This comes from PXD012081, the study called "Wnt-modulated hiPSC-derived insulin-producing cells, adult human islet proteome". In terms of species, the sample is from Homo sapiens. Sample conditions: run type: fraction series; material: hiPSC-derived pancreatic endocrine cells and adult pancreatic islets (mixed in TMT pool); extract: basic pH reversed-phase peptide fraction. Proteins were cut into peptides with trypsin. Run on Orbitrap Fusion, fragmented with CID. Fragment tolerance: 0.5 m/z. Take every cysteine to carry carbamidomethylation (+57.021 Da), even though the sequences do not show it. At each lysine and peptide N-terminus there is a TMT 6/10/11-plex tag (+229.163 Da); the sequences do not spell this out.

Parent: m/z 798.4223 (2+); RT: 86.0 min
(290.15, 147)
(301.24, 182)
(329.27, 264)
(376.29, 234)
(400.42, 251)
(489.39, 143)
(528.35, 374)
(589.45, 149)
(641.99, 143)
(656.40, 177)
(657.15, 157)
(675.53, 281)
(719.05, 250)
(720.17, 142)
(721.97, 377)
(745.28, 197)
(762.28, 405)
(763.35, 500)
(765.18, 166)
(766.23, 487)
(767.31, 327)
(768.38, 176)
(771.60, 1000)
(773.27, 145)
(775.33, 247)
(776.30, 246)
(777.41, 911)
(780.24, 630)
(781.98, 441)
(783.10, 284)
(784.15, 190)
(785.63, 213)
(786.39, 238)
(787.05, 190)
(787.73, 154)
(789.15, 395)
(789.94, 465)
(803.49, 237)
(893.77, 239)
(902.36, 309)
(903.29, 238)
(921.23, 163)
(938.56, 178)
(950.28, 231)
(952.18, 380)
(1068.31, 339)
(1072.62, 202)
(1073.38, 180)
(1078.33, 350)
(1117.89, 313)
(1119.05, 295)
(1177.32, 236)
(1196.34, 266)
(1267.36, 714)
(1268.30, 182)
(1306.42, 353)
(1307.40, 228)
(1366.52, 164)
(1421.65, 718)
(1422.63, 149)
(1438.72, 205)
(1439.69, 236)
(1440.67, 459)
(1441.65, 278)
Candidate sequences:
* VAQFQFQVEDR: 0.99
Chemical formula: C69[13C]4H111N18[15N]O21
Backbone bonds with an ion: 9 of 10
Source protein: FRAS1-related extracellular matrix protein 2 (FREM2, Q5SZK8)
Protein positions: 799-809
Species: Homo sapiens
Ions assigned:
y2	290.15
a1	301.24
b1	329.27
b3	528.35
b4-H2O	657.15
a5 or y6-H2O	775.33
b5-NH3	786.39
parent-H2O(2+)	789.15
y7	921.23
b6	950.28
y8	1068.31
b7	1078.33
b8	1177.32
y9	1196.34
y10	1267.36
y10+i	1268.30
b9	1306.42
b9+i	1307.40
b10	1421.65
b10+i	1422.63